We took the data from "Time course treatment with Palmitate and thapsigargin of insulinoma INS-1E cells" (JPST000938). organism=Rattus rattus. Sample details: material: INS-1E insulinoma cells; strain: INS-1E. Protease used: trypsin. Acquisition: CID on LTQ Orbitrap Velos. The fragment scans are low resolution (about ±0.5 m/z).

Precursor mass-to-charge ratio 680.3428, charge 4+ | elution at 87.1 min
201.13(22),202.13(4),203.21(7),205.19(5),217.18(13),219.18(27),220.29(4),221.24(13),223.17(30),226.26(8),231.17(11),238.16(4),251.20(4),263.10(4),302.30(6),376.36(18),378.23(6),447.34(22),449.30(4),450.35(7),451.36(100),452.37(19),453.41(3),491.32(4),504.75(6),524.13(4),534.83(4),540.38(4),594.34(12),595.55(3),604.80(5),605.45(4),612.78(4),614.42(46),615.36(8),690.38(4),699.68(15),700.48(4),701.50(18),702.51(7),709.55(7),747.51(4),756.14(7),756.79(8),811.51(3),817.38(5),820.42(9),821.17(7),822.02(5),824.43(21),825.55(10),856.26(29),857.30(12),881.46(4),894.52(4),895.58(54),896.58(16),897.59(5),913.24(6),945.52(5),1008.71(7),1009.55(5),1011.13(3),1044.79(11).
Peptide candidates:
1. [+304.2054]-AAFDDAIAELDTLSEESYK[+304.2054] with a sodium ion in place of a proton (+21.982 Da) (unlocalised) | highly likely
Protein match: 14-3-3 protein epsilon (Ywhae, P62260); Location: 197-215; Measured neutral mass: 2717.342 Da
Ions assigned:
201.13(22) "n/a",202.13(4) "n/a",203.21(7) "n/a",205.19(5) "n/a",217.18(13) "n/a",219.18(27) "n/a",220.29(4) "n/a",221.24(13) "n/a",223.17(30) "n/a",226.26(8) "y1(2+)",231.17(11) "n/a",238.16(4) "n/a",251.20(4) "n/a",263.10(4) "n/a",302.30(6) "n/a",376.36(18) "b1",378.23(6) "n/a",447.34(22) "b2",449.30(4) "n/a",450.35(7) "n/a",451.36(100) "y1",452.37(19) "y1 M+1",453.41(3) "n/a",491.32(4) "y5(2+)",504.75(6) "n/a",524.13(4) "n/a",534.83(4) "y6(2+)",540.38(4) "n/a",594.34(12) "b3",595.55(3) "n/a",604.80(5) "b9(2+)",605.45(4) "n/a",612.78(4) "n/a",614.42(46) "y2",615.36(8) "y2 M+1",690.38(4) "n/a",699.68(15) "y9(2+)",700.48(4) "n/a",701.50(18) "y3",702.51(7) "y3 M+1",709.55(7) "b4",747.51(4) "n/a",756.14(7) "y10(2+)",756.79(8) "n/a",811.51(3) "n/a",817.38(5) "n/a",820.42(9) "y11(2+)",821.17(7) "n/a",822.02(5) "n/a",824.43(21) "b5",825.55(10) "b5 M+1",856.26(29) "y12(2+)",857.30(12) "n/a",881.46(4) "n/a",894.52(4) "n/a",895.58(54) "b6",896.58(16) "b6 M+1",897.59(5) "n/a",913.24(6) "n/a",945.52(5) "n/a",1008.71(7) "b7",1009.55(5) "n/a",1011.13(3) "n/a",1044.79(11) "n/a".